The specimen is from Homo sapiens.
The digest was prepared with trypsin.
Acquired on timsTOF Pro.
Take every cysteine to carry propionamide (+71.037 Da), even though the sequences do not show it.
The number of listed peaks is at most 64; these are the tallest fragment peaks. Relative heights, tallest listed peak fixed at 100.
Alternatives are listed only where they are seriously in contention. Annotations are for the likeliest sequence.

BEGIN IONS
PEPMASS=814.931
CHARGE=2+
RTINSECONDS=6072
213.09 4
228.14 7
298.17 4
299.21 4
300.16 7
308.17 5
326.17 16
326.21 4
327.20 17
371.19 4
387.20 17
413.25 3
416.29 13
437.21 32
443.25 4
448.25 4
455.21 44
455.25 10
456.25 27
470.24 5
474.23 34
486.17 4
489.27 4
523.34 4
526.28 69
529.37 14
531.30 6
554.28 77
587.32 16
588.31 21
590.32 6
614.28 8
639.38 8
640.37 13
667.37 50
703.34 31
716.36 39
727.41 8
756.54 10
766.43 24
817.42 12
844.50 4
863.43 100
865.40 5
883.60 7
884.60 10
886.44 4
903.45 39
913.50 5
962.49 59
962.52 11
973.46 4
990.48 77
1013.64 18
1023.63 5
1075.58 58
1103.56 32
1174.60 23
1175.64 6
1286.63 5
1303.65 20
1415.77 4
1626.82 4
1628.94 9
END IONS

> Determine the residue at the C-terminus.
Arginine (R).

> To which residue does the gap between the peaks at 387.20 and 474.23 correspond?
Delta = 87.03; match: serine (S) (residue mass 87.03).

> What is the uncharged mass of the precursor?
Using (m/z − 1.00728) × 2, the mass is 1627.847 Da.

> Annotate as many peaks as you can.
387.20 = y3 +PDR | 474.23 = y4 +S | 587.32 = y5 +L | 716.36 = y6 +E | 863.43 = y7 +F | 962.49 = y8 +V | 1075.58 = y9 +L | 326.17 = b3 +[Gln->pyro-Glu]-QLT | 455.21 = b4 +E | 554.28 = b5 +V | 667.37 = b6 +L | 766.43 = b7 +V | 913.50 = b8 +F | 437.21 = b4-H2O | 298.17 = a3 | 526.28 = a5 | 213.09 = int(PD) | 443.25 = int(LTEV) | 489.27 = int(LVFE)

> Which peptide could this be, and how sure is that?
{"[Gln->pyro-Glu]-QLTEVLVFELSPDR": 0.99}

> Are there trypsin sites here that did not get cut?
None present.

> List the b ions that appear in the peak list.
b3, b4, b5, b6, b7 and b8.

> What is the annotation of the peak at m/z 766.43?
m/z: 766.43 | Ion: b7 | Description: the first 7 residues (QLTEVLV), charge 1+